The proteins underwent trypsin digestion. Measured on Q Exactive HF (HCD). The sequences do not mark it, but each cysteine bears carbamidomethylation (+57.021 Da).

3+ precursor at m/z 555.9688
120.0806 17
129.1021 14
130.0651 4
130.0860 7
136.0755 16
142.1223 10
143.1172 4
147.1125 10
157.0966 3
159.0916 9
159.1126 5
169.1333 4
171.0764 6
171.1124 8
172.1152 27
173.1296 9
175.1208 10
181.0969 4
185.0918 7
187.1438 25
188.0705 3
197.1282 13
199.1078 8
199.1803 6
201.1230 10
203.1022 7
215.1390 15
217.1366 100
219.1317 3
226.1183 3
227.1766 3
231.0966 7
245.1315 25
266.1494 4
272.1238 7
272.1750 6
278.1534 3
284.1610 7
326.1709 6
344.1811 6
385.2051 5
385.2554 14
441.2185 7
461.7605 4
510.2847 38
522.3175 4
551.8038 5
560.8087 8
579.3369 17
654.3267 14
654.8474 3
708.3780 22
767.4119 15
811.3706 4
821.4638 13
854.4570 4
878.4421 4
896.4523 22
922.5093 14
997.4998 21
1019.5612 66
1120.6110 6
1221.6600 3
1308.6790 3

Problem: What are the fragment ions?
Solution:
171.1124	int TP-CO
173.1296	int LS-CO
175.1208	y1
181.0969	int TP-H2O
185.0918	int TT-H2O
187.1438	int TI-CO
197.1282	int TI-H2O
199.1078	int TP
199.1803	int IL-CO
201.1230	int LS
203.1022	int TT
215.1390	int TI
217.1366	a2
227.1766	int IL
245.1315	b2
326.1709	int TIE-H2O
344.1811	int TIE
385.2554	y3
461.7605	y8 2+
510.2847	y9 2+
522.3175	y4
551.8038	y10-H2O 2+
560.8087	y10 2+
579.3369	y5
654.8474	y12 2+
708.3780	y6
821.4638	y7
922.5093	y8
1019.5612	y9
1120.6110	y10
1221.6600	y11
1308.6790	y12

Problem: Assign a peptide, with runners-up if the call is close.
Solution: {"MILSTTPTIEGHPIR": "99%"}

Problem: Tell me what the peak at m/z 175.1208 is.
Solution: That's y1 at m/z 175.1208, in other words the last residue (R), charge 1+.

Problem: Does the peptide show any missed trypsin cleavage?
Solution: No missed cleavages.

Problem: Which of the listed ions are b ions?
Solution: b2.